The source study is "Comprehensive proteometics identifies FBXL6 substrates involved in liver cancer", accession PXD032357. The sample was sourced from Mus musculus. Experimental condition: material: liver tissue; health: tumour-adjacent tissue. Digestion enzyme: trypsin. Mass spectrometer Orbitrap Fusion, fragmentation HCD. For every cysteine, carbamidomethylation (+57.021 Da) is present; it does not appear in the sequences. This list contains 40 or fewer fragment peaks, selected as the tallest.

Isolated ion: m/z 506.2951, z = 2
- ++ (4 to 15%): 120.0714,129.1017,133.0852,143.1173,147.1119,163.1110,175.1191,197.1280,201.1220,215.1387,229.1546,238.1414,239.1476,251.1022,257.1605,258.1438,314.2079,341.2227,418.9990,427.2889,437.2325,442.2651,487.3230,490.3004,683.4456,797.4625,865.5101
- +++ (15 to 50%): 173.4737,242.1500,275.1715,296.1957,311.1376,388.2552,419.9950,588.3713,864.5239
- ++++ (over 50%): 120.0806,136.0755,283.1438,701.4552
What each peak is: F immonium at 120.0806, y1-H2O at 129.1017, Y immonium at 136.0755, y1 at 147.1119, internal-LT-H2O at 197.1280, internal-TV at 201.1220, internal-LT at 215.1387, internal-LQ at 242.1500, y2-H2O at 257.1605, y2-NH3 at 258.1438, y2 at 275.1715, a2 at 283.1438, internal-LTV-H2O at 296.1957, b2 at 311.1376, internal-LTV at 314.2079, y3 at 388.2552, internal-LTVL at 427.2889, internal-TVLQ at 442.2651, y4 at 487.3230, y5 at 588.3713, y6-H2O at 683.4456, y6 at 701.4552, y7 at 864.5239
Rank 1: FYLTVLQK (0.99)
Calculated mass: 1010.5801 Da
Mass error: -4.4 ppm
Explained intensity: 81%
Source protein: Xanthine dehydrogenase/oxidase (Xdh, Q00519)
Location: 521-528
Organism: Mus musculus
Residues whose order the peaks leave open: none